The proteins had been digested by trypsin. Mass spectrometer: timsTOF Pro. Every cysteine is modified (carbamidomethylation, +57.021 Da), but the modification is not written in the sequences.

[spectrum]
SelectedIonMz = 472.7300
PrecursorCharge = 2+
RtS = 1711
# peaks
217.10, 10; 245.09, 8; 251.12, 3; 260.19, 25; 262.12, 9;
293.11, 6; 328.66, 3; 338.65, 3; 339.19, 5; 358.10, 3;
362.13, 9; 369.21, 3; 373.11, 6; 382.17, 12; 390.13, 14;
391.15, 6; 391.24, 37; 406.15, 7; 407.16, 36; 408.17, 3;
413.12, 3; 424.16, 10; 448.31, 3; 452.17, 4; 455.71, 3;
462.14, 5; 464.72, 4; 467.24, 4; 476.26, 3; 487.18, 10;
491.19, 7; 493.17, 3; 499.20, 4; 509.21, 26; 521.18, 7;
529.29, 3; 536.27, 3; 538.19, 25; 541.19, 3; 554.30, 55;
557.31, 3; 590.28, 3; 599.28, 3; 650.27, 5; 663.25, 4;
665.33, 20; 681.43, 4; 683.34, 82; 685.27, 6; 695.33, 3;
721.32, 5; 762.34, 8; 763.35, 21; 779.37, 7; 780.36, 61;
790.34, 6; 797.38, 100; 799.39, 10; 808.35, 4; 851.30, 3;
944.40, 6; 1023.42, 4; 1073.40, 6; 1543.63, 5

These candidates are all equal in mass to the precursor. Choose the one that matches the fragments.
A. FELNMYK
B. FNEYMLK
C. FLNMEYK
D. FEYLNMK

Answer: B

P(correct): 0.99
Annotated peaks:
  797.38 y6
  683.34 y5
  780.36 y6-NH3
  554.30 y4
  391.24 y3
  407.16 internal-NEY
  260.19 y2
  538.19 internal-NEYM
  665.33 y5-H2O
  262.12 b2
  779.37 y6-H2O
  293.11 internal-EY
  685.27 b5